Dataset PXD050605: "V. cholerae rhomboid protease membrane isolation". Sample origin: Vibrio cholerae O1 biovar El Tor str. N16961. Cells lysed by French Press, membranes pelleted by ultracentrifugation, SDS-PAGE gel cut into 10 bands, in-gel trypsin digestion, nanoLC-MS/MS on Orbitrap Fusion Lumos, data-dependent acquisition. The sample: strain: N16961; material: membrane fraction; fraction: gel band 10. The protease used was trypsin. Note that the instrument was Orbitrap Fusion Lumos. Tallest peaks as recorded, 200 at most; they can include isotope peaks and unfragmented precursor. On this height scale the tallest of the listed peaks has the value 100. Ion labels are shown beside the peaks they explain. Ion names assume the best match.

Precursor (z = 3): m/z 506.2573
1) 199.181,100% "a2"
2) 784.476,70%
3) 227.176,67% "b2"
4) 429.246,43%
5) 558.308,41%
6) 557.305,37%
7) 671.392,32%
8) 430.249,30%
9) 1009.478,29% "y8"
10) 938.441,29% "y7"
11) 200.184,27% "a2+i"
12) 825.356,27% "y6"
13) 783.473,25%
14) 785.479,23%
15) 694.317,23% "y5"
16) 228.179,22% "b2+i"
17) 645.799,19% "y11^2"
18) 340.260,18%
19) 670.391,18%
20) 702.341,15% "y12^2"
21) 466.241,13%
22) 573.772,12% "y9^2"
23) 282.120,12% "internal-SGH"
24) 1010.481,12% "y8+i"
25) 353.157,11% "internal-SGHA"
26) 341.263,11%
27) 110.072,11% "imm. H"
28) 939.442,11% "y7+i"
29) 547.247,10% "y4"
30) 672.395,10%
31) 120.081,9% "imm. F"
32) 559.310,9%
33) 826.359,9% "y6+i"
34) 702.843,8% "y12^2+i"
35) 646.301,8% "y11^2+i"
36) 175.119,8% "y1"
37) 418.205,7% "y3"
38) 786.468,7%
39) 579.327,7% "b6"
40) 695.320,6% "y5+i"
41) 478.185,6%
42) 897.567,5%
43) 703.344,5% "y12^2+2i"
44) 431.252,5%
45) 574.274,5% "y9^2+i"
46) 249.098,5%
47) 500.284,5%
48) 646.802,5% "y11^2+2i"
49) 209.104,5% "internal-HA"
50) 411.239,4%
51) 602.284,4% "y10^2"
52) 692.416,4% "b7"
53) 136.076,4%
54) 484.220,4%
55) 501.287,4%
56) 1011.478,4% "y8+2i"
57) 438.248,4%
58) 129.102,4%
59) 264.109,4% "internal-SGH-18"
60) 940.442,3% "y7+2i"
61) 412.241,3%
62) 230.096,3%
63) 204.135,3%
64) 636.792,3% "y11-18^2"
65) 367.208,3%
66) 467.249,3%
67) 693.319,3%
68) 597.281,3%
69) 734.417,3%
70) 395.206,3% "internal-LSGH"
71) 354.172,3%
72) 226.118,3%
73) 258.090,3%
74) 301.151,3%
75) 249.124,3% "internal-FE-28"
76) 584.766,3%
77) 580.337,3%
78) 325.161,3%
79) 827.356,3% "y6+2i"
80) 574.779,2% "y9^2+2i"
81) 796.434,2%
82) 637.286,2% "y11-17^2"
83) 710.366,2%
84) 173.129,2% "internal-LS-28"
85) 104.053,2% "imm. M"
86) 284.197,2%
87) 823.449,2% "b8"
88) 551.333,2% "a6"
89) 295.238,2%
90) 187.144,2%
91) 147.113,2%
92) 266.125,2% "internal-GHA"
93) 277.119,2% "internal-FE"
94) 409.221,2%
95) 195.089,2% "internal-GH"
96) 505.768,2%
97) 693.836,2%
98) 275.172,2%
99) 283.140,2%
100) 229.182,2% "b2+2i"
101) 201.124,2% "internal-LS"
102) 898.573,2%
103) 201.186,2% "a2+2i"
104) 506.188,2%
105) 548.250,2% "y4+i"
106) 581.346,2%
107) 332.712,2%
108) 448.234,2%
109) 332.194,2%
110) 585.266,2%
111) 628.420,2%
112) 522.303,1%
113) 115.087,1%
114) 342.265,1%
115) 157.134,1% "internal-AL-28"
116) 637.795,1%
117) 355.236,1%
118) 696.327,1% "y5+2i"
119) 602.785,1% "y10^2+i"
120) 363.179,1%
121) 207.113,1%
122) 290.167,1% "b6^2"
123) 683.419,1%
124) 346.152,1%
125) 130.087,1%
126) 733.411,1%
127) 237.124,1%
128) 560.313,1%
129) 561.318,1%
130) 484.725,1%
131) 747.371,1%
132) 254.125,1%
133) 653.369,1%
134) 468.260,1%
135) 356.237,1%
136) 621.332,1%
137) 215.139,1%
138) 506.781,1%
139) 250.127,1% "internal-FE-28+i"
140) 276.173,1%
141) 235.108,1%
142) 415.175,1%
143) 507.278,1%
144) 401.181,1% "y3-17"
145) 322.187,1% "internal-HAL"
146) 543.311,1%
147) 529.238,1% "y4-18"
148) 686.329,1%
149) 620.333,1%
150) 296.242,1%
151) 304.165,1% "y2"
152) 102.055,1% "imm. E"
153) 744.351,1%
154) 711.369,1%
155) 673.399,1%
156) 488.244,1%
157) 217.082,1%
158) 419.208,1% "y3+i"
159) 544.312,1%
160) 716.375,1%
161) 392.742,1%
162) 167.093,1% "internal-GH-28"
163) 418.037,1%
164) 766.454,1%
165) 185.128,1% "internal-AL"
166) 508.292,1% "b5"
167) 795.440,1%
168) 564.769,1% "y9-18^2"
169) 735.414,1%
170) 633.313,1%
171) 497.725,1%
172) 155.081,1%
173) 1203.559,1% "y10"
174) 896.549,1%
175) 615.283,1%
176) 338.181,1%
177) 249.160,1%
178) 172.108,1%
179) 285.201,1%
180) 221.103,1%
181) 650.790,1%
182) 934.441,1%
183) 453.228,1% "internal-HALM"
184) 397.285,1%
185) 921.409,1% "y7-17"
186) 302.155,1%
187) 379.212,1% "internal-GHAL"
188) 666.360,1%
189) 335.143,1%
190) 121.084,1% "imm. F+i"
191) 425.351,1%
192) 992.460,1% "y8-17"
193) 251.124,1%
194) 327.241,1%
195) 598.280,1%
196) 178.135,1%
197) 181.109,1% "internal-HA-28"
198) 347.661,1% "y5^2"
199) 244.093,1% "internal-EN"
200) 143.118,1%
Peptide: ILSGHALMFENER (secure)
Modified residues: none; Formula: C66H105N19O20S; Matched intensity: 50%; Backbone bonds with an ion: 12 of 12; Protein match: Nucleoid occlusion factor SlmA (slmA, Q9KVD2); Measured neutral mass: 1515.750 Da; Stretches of unproven order: none
Further peaks fit a co-eluting peptide: IILLGAPGAGK (2+, m/z 505.32): y1 147.113, y2 204.135, y3 275.172, y4 332.194, b3 340.260, y5 429.246, y6 500.284, y7 557.305, y8 670.391, y9 783.473